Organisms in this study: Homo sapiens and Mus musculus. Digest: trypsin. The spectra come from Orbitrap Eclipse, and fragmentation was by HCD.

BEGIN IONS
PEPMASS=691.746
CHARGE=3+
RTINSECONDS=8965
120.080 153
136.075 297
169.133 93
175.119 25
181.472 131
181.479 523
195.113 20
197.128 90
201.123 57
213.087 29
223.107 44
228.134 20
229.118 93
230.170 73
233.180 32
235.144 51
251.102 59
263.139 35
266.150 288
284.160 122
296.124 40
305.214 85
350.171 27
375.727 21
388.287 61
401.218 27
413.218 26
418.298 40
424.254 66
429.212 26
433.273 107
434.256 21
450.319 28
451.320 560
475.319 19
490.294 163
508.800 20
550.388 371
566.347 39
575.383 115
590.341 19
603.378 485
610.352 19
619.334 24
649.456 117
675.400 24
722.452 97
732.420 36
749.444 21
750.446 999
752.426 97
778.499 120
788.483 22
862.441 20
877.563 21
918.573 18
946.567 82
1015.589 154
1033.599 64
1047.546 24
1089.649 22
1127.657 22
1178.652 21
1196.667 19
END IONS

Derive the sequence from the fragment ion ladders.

Precursor: m/z 691.746; charge: 3+; neutral mass: 2072.216 Da.

Series: y; read from: C-terminus; start: water plus a proton (19.018):
y1 451.320: +432.302 = K(+304.21)
y2 550.388: +99.068 = V
y3 649.456: +99.068 = V
y4 778.499: +129.043 = E
y5 877.563: +99.064 = V
y7 1127.657: +250.094 = a gap that fits S + Y (order open)
Last y ion to whole peptide (MH+): 945.57 = residues left unassigned

b series, read from the N-terminus, starting from a proton (1.007):
b1 433.273: +432.266 = Q with the terminal +304.21
b2 490.294: +57.021 = G
b3 603.378: +113.084 = L/I
b4 750.446: +147.068 = F
b6 946.567: +196.121 = a gap that fits P + V (order open)
b7 1033.599: +87.032 = S
b8 1196.667: +163.068 = Y

That gives [+304.2071]-QGLF<gap 196.121>SYVEVVK[+304.2071]; these steps do not settle the rest. Leu and Ile weigh the same, so both are written L.

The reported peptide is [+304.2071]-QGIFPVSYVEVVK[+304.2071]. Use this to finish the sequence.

196.121 Da is PV, whose residues add up to 196.121.
The whole peptide comes to 2072.217 Da, against 2072.216 measured.

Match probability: 0.99
Fragment matches: 451.32: y1 | 550.39: y2 | 649.46: y3 | 778.50: y4 | 877.56: y5 | 1127.66: y7 | 433.27: b1 | 490.29: b2 | 603.38: b3 | 750.45: b4 | 946.57: b6 | 1033.60: b7 | 1196.67: b8 | 1015.59: b7-H2O | 1178.65: b8-H2O | 575.38: a3 | 722.45: a4 | 918.57: a6 | 169.13: internal PV-CO | 197.13: internal PV | 201.12: internal VE-CO | 223.11: internal SY-CO | 229.12: internal VE | 235.14: internal YV-CO | 251.10: internal SY | 263.14: internal YV | 266.15: internal PVS-H2O | 284.16: internal PVS | 350.17: internal VSY | 120.08: immonium F | 136.08: immonium Y | 305.21: cleaved tag